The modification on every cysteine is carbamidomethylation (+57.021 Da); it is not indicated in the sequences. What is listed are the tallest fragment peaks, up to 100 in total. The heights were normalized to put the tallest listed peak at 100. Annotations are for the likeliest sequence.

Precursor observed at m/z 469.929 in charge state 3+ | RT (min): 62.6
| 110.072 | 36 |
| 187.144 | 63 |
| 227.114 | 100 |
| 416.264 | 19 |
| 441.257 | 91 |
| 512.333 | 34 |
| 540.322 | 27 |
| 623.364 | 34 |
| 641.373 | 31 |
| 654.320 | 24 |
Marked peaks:
- H immonium, 110.072
- y2, 227.114
- b5, 441.257
- a6, 512.333
- b6, 540.322
- b7-H2O, 623.364
- b7, 641.373
- y6, 654.320
Assignment: RAGVGVTLNEALHA, highly likely
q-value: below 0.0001
Precursor neutral mass: 1406.765 Da
Order taken from the database: R1-G5, N9-L12, H13-A14

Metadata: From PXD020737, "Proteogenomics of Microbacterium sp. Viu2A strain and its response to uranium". The analysed material came from Microbacterium sp. The sample: strain: Viu2A. Protein digestion was performed with trypsin. The measurements were made on Q Exactive HF.